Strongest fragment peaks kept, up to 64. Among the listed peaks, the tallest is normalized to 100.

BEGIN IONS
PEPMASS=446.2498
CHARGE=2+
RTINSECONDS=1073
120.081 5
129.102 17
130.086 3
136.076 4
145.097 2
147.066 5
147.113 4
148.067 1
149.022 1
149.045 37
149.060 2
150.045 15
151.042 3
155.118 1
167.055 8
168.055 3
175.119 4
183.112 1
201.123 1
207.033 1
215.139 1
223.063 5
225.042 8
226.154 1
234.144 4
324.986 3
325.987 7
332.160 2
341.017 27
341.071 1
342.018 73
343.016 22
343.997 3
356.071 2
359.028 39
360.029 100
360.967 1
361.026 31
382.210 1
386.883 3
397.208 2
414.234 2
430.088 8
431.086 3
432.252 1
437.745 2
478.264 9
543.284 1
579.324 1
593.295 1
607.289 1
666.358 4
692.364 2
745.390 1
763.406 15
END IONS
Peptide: KAVDPFSK (very likely)
Modifications: none | Formula: C41H66N10O12 | Calculated monoisotopic mass: 890.4862 Da | Share of listed intensity explained: 14% | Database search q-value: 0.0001 | Precursor neutral mass: 890.485 Da | Residues the ladder does not order: P5-F6
Matched peaks:
147.11  y1
234.14  y2
478.26  y4
593.30  y5
692.36  y6
763.41  y7
382.21  y7++
414.23  b4
745.39  b7
129.10  y1-H2O
130.09  y1-NH3
183.11  b2-NH3
397.21  b4-NH3
437.75  prec-NH3++
120.08  immonium F

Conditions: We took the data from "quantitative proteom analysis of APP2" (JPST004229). The sample derives from Arabidopsis thaliana. The protease here was trypsin. How were the spectra acquired? On Orbitrap Exploris 480, using HCD.